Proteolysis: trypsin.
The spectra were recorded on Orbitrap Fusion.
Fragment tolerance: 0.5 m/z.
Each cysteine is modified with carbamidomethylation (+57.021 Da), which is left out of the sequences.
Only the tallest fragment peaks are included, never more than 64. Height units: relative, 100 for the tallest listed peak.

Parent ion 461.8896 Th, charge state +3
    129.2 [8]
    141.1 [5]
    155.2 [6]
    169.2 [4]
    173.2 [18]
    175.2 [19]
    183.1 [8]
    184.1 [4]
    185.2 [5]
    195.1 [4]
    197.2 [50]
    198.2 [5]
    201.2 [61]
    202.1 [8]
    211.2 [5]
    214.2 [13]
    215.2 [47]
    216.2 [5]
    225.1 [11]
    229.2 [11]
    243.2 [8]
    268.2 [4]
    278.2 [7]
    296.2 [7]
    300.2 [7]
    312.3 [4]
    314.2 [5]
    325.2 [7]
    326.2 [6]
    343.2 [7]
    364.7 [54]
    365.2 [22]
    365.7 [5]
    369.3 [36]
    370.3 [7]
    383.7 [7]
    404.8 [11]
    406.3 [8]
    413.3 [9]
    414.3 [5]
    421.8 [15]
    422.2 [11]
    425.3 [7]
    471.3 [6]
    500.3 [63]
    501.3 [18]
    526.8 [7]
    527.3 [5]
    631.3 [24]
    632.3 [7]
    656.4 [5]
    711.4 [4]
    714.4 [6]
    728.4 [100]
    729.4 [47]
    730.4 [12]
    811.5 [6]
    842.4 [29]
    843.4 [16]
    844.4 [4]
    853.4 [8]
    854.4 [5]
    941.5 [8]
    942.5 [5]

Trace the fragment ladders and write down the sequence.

With a charge of 3+, the precursor at m/z 461.8896 amounts to 1382.647 Da as a neutral molecule.

y ladder, starting at 19.018 for water plus a proton, read from the C-terminus:
y1 175.2: +156.2 = R
y2 312.3: +137.1 = H
y3 369.3: +57.0 = G
y4 500.3: +131.0 = M
y5 631.3: +131.0 = M
y6 728.4: +97.1 = P
y7 842.4: +114.0 = N
y8 941.5: +99.1 = V
Difference between MH+ and the last y ion: 442.2 = unidentified residues

Reading from the N-terminal end, the b series starts at a proton (1.007):
b2 243.2: +242.2 = perhaps E + L/I, or K/Q + N (order unknown)
b3 314.2: +71.0 = A
b ion 656.4: +342.2 = perhaps R + W (order unknown)

b 314.2 plus y 941.5 differs from the neutral mass plus two protons by 129.0 = E

Putting the steps together: [242.2 Da]AEVNPMMGHR. This is not a full sequence.

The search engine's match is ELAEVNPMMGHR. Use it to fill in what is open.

The gap of 242.2 is EL, calculated 242.127.
Total: 1382.643 Da calculated, 1382.647 Da from the precursor.

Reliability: near certain, 99%
Peak identities:
- 175.2: y1
- 185.2: y3^2
- 215.2: a2
- 225.1: b2-H2O
- 243.2: b2
- 296.2: b3-H2O
- 312.3: y2
- 314.2: b3
- 364.7: y6^2
- 369.3: y3
- 370.3: y3+i
- 421.8: y7^2
- 425.3: b4-H2O
- 471.3: y8^2
- 500.3: y4
- 501.3: y4+i
- 631.3: y5
- 632.3: y5+i
- 656.4: b6
- 711.4: y6-NH3
- 728.4: y6
- 729.4: y6+i
- 842.4: y7
- 843.4: y7+i
- 941.5: y8
- 942.5: y8+i